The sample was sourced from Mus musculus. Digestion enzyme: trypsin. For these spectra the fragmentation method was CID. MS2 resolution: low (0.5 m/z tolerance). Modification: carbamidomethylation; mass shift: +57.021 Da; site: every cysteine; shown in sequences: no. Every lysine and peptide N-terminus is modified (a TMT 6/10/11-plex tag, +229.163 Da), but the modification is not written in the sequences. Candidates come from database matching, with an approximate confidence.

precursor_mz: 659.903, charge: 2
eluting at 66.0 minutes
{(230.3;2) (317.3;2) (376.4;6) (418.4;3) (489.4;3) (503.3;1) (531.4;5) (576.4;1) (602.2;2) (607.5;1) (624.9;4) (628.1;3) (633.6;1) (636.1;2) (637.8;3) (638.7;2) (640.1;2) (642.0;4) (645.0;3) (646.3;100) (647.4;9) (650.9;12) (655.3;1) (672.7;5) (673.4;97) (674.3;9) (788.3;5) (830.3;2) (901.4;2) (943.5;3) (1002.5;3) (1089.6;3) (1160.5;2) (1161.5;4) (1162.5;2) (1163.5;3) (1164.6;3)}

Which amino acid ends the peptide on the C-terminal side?
Lysine, K.

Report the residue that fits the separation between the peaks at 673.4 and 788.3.
The spacing comes out at 114.9. That corresponds to aspartate (D), residue mass 115.0.

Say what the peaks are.
376.4 (y1 +K) | 489.4 (y2 +L) | 576.4 (y3 +S) | 673.4 (y4 +P) | 788.3 (y5 +D) | 1002.5 (y7 +TL) | 418.4 (b2 +ST) | 531.4 (b3 +L) | 646.3 (b4 +D) | 943.5 (b7 +PSL) | 503.3 (a3) | 650.9 (prec-H2O++) | 647.4 (b4 13C) | 674.3 (y4 13C)

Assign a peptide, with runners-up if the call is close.
STLDPSLK
Probability correct: 99%
Also possible: none